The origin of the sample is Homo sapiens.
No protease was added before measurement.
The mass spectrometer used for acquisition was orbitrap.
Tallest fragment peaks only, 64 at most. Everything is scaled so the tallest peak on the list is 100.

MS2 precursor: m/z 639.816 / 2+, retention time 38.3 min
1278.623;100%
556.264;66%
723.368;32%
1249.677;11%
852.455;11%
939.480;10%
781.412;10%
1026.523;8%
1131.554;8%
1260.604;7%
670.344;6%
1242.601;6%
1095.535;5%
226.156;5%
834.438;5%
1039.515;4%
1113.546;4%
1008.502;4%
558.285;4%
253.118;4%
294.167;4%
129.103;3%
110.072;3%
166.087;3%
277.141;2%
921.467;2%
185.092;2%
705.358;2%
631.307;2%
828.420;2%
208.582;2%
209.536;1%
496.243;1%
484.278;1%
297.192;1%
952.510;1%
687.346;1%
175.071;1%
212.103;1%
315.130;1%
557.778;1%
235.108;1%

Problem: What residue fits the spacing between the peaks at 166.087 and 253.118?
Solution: With a residue mass of 87.032, serine (S) matches the gap of 87.031.

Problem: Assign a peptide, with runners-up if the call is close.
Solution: HRFDPKASSSF (0.99)

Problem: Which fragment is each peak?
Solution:
- H immonium, 110.072
- y1, 166.087
- int. SS, 175.071
- int. PK, 226.156
- y2-H2O, 235.108
- y2, 253.118
- b2-NH3, 277.141
- b2, 294.167
- int. PKA, 297.192
- b4, 556.264
- int. PKASSS, 558.285
- precursor-NH3^2+, 631.307
- y7-H2O, 705.358
- y7, 723.368
- b6, 781.412
- b7-H2O, 834.438
- b7, 852.455
- b8-H2O, 921.467
- b8, 939.480
- b9-H2O, 1008.502
- b10-H2O, 1095.535
- b10, 1113.546
- precursor, 1278.623

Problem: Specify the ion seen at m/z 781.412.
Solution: At m/z 781.412: b6, corresponding to the first 6 residues (HRFDPK), charge 1+.

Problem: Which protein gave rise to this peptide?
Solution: Napsin-A (NAPSA, O96009), residues 120 to 130.